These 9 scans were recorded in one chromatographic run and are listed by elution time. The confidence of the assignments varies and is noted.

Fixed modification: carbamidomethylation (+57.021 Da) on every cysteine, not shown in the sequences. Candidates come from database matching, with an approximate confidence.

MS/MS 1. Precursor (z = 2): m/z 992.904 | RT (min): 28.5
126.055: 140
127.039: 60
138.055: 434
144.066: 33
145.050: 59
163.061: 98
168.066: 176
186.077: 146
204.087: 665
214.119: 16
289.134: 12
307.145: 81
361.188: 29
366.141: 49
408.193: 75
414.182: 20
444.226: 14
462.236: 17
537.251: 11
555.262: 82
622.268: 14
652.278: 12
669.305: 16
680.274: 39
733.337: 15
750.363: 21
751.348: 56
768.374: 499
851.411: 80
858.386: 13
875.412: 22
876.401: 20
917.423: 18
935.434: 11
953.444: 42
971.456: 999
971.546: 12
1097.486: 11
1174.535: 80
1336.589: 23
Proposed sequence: no confident match

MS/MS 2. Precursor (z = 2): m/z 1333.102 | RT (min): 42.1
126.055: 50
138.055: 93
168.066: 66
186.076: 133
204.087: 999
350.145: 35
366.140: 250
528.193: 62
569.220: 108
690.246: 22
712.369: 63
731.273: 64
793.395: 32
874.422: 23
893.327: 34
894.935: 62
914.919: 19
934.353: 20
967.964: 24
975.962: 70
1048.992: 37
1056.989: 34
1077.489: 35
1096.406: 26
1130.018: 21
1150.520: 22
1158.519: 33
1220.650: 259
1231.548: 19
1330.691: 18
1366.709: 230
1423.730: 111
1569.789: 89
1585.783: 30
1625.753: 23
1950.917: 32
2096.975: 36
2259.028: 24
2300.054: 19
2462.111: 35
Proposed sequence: no peptide assigned

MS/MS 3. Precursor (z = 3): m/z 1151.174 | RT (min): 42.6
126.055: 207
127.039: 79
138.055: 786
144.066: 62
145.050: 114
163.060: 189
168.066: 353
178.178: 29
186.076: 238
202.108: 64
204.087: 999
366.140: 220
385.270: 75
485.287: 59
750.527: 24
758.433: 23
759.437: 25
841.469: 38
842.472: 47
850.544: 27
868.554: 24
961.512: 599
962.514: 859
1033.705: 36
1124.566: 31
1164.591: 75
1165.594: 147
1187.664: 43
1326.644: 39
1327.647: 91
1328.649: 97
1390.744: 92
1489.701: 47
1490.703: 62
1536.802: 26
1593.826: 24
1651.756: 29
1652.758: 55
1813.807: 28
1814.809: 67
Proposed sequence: no peptide assigned

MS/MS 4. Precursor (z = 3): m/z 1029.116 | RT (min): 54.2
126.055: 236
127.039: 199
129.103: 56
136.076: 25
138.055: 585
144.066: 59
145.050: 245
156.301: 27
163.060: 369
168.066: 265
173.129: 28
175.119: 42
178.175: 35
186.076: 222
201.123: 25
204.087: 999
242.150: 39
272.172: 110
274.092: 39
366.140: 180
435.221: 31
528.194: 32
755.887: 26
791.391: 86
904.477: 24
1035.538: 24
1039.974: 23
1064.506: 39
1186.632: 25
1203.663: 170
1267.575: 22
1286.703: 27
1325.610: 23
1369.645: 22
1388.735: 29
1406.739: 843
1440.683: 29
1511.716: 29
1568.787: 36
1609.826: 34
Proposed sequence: SLEVLNLSSNK, glycosylated (about 1882 Da of glycan, composition uncertain)
Chance of being right: 90%
Ions assigned:
- 204.087: HexNAc oxonium
- 1406.739: Y1
- 138.055: HexNAc fragment oxonium
- 168.066: HexNAc-2H2O oxonium
- 186.076: HexNAc-H2O oxonium
- 366.140: HexHexNAc oxonium
- 1203.663: Y0
- 144.066: HexNAc fragment oxonium
- 129.103: y1-18
- 274.092: NeuAc-H2O oxonium
- 1609.826: Y2
- 528.194: Hex2HexNAc oxonium
- 435.221: y4
- 173.129: a2
- 201.123: b2

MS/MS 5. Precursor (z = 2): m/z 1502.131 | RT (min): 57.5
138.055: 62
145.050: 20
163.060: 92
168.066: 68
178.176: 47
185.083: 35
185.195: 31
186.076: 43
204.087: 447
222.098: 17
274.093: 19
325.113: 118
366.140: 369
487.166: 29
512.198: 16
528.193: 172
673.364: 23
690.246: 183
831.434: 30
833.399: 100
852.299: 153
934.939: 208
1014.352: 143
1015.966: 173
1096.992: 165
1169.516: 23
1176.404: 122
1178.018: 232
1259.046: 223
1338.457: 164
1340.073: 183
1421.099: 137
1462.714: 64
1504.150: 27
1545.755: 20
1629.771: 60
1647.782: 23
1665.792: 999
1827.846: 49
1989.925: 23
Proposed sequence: unidentified

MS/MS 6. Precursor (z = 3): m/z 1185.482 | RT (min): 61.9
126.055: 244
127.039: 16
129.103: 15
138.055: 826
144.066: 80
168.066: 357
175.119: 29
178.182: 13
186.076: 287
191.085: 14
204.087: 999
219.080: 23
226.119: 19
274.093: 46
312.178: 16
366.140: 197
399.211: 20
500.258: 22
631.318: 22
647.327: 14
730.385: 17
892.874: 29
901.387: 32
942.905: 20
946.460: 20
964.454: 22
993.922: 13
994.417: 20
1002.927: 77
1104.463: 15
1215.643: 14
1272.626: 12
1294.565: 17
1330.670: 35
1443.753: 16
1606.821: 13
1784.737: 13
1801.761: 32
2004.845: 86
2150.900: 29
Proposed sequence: SMVDFMNTDNFTSHR carrying about 1753 Da of N-glycan of unsettled composition
Chance of being right: 90%
Ions assigned:
- 204.087: HexNAc oxonium
- 138.055: HexNAc fragment oxonium
- 168.066: HexNAc-2H2O oxonium
- 186.076: HexNAc-H2O oxonium
- 366.140: HexHexNAc oxonium
- 2004.845: Y1
- 144.066: HexNAc fragment oxonium
- 1002.927: Y1^2
- 901.387: Y0^2
- 1801.761: Y0
- 175.119: y1
- 2150.900: Y1+Fuc
- 219.080: b2
- 500.258: y4
- 399.211: y3
- 312.178: y2
- 1104.463: Y2^2
- 191.085: a2
- 647.327: y5

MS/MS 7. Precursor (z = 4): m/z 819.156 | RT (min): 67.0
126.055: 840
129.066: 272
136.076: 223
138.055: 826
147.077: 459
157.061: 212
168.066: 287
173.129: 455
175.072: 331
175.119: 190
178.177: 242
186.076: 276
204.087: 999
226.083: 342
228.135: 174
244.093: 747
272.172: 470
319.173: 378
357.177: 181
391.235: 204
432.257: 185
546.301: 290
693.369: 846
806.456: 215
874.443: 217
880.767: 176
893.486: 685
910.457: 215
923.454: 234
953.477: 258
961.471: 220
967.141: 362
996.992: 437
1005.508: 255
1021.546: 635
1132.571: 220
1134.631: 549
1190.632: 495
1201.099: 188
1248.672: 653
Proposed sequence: unidentified

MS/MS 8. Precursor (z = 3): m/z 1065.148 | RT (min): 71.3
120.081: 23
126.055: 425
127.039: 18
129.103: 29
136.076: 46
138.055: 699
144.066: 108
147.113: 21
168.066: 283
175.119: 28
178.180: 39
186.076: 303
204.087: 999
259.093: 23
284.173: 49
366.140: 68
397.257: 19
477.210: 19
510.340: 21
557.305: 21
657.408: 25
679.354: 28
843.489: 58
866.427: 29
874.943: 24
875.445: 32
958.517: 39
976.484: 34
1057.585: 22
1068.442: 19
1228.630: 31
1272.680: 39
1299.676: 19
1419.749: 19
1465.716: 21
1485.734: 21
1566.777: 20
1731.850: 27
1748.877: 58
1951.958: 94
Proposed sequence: ASGNFSQVDWFLIHK, glycosylated (about 1445 Da of glycan, composition uncertain)
Chance of being right: 90%
Ions assigned:
- 204.087: HexNAc oxonium
- 138.055: HexNAc fragment oxonium
- 186.076: HexNAc-H2O oxonium
- 168.066: HexNAc-2H2O oxonium
- 144.066: HexNAc fragment oxonium
- 1951.958: Y1
- 366.140: HexHexNAc oxonium
- 1748.877: Y0
- 843.489: y6
- 284.173: y2
- 958.517: y7
- 1272.680: y10
- 976.484: Y1^2
- 875.445: Y0^2 isotope
- 129.103: y1-18
- 657.408: y5
- 874.943: Y0^2
- 120.081: immonium F
- 1057.585: y8
- 147.113: y1
- 1465.716: b13
- 510.340: y4
- 397.257: y3
- 477.210: b5
- 1419.749: y11

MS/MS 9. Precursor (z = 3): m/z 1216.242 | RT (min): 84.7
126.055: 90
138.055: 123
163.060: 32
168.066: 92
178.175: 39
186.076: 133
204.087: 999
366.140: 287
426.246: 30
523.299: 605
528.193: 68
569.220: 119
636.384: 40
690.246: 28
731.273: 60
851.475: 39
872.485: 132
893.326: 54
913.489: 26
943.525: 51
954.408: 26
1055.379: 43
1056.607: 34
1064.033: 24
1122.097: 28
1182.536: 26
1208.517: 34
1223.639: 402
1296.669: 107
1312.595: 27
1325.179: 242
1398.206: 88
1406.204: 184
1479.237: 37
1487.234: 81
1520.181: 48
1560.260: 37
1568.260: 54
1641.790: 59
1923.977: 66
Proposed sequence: no confident match

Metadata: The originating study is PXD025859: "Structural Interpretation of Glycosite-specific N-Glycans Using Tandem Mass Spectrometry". The sample: organism: Mus musculus; material: brain; treatment: untreated; extract: MAX glycopeptide enrichment. Cleaved with trypsin. Peptides were fragmented with HCD and the spectra were recorded on Orbitrap Fusion Lumos.